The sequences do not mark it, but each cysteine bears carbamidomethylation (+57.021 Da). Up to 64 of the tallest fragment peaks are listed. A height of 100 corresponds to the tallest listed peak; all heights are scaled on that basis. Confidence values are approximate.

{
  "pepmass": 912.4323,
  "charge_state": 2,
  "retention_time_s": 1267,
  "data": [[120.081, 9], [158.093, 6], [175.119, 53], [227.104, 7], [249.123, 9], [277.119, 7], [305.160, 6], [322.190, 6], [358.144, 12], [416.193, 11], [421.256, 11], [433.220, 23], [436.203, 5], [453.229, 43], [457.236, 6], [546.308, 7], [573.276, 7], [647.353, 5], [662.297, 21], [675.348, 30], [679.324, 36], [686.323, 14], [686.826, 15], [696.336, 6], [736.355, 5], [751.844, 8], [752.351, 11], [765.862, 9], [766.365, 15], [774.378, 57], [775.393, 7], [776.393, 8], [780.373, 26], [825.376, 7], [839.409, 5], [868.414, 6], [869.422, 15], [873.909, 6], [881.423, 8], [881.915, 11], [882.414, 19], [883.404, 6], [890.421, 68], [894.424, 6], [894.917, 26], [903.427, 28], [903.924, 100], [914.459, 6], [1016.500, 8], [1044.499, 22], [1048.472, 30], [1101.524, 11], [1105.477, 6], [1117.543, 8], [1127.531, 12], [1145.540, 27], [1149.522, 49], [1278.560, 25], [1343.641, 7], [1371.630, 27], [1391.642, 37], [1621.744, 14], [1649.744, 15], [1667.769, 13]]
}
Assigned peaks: 175.119 (y1 +R), 322.190 (y2 +F), 453.229 (y3 +M), 679.324 (y5 +PE), 780.373 (y6 +T), 1048.472 (y8 +HM), 1149.522 (y9 +T), 1278.560 (y10 +E), 1391.642 (y11 +L), 696.336 (y11^2), 774.378 (y12^2 +R), 277.119 (b2 +FE), 433.220 (b3 +R), 546.308 (b4 +L), 675.348 (b5 +E), 776.393 (b6 +T), 457.236 (b7^2 +H), 1044.499 (b8 +M), 1145.540 (b9 +T), 573.276 (b9^2), 1371.630 (b11 +PE), 686.323 (b11^2), 751.844 (b12^2 +M), 1649.744 (b13 +F), 825.376 (b13^2), 158.093 (y1-NH3), 305.160 (y2-NH3), 436.203 (y3-NH3), 662.297 (y5-NH3), 765.862 (y12-NH3^2), 416.193 (b3-NH3), 1127.531 (b9-H2O), 249.123 (a2), 647.353 (a5), 1016.500 (a8), 1117.543 (a9), 1343.641 (a11), 1621.744 (a13), 903.427 (prec-H2O^2), 903.924 (prec-NH3^2), 227.104 (PE internal), 358.144 (PEM internal), 120.081 (imm(F)), 686.826 (b11^2 iso1), 752.351 (b12^2 iso1), 766.365 (y12-NH3^2 iso1)
Assignment: FERLETHMTPEMFR (confident)
Modified residues: none | Elemental formula: C80H122N22O23S2 | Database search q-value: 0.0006 | Source protein: ATP-dependent RNA helicase A (DHX9, Q08211) | Position in protein: 782-795 | Taxon: Homo sapiens

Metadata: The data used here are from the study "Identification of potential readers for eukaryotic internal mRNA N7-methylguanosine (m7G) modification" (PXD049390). Origin (species): Homo sapiens. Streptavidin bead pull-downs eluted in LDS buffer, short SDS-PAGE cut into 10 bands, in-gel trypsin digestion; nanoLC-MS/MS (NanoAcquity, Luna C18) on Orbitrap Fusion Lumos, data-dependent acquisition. Conditions of this sample: strain: HepG2; material: cell lysate; extract: biotinylated RNA probe streptavidin pull-down; fraction: gel band 02. Proteins were subjected to digestion with trypsin. The spectra were recorded on Orbitrap Fusion Lumos.